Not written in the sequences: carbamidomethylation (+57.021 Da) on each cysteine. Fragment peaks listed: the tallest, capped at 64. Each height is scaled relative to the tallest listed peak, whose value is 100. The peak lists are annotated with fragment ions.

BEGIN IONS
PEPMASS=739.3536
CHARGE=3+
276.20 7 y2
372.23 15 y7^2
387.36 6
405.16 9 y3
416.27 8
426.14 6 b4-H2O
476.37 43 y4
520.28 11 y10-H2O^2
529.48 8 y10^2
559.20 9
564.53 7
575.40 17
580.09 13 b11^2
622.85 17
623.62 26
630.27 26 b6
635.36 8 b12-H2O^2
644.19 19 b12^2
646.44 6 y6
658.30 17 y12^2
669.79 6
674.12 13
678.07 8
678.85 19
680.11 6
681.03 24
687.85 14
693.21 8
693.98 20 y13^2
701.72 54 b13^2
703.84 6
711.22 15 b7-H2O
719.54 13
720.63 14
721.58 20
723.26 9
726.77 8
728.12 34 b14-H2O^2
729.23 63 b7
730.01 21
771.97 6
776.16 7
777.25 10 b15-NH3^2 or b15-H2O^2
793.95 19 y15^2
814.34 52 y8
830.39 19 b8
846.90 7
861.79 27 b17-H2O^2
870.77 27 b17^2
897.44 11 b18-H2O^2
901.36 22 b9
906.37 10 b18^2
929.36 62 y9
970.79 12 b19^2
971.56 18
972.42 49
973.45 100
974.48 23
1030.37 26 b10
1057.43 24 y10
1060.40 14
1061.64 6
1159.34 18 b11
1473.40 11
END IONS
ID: AKEDSVVTAEEQDAPAVAEEK - 99%
Formula: C92H150N24O39 | Calculated monoisotopic mass: 2215.0492 Da | Intensity explained: 58%

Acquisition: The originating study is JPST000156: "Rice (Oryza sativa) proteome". Source organism: Oryza sativa. Conditions of this sample: material: undifferentiated cultured cells; extract: tryptic digest; fraction: IEF fraction 1. The digest was prepared with trypsin. Mass spectrometer used: LTQ Orbitrap. The fragment scans are low resolution (about ±0.5 m/z).